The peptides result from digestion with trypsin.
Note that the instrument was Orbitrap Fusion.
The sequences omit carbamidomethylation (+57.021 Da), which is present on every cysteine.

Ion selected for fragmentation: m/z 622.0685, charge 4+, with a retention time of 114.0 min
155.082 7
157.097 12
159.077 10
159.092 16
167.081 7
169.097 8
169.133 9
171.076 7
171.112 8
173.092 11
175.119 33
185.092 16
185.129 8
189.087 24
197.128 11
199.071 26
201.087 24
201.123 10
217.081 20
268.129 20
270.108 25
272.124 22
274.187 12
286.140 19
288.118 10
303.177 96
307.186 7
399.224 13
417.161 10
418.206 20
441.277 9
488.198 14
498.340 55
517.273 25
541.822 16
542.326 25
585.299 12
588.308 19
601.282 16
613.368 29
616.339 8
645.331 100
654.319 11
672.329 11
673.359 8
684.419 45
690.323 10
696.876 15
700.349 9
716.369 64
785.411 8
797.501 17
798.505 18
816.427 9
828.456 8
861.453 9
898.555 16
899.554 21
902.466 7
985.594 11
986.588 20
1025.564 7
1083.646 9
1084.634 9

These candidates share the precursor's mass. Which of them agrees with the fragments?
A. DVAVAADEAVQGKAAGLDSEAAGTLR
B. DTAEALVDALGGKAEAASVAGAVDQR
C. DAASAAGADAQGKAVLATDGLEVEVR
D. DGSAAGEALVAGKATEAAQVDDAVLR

Pick B, DTAEALVDALGGKAEAASVAGAVDQR. How many b and y ions does each candidate match? 2 for A, 14 for B, 3 for C and 1 for D.

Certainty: near certain, 99%
Peaks accounted for:
- int(TA-H2O), 155.082
- int(LG), 171.112
- int(TA), 173.092
- y1, 175.119
- int(AL), 185.129
- a2, 189.087
- b2-H2O, 199.071
- int(AE), 201.087
- b2, 217.081
- b3-H2O, 270.108
- int(AEA), 272.124
- int(VDA), 286.140
- b3, 288.118
- y2, 303.177
- int(ALVD), 399.224
- b4, 417.161
- y3, 418.206
- b5, 488.198
- y4, 517.273
- y5, 588.308
- b6, 601.282
- y6, 645.331
- b7, 700.349
- y7, 716.369
- y9, 902.466
Likely also present: ASPSTLWPLLR [z=2] - b2 159.077, y4 498.340, y5 684.419, y6 797.501, y7 898.555